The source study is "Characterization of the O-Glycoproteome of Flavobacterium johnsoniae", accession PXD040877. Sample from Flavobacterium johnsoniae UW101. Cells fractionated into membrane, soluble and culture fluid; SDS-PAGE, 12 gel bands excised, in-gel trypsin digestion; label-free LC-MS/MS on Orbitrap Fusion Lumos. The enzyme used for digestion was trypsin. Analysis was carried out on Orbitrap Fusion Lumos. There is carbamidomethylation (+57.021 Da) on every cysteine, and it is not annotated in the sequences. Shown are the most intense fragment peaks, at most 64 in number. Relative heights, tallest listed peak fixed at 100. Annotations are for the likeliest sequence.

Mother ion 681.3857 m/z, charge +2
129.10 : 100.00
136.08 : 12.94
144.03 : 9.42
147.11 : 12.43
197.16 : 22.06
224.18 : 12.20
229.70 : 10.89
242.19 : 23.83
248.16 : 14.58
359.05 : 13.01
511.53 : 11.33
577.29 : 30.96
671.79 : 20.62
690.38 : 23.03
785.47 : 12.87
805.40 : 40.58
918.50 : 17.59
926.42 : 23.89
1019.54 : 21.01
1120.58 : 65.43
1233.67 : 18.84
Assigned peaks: y1-18 = 129.10, y1 = 147.11, b2-18 = 224.18, b2 = 242.19, y2 = 248.16, y5 = 577.29, y6 = 690.38, b7 = 785.47, y7 = 805.40, y8 = 918.50, y9 = 1019.54, y10 = 1120.58, y11 = 1233.67
Best candidate: KLTTLDLSQNTK
ID confidence: 99%
PTMs: none; Chemical formula: C58H104N16O21; Calculated monoisotopic mass: 1360.7562 Da; Error: +0.5 ppm; Intensity explained: 76%; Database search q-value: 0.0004; Species: Flavobacterium johnsoniae; Measured neutral mass: 1360.757 Da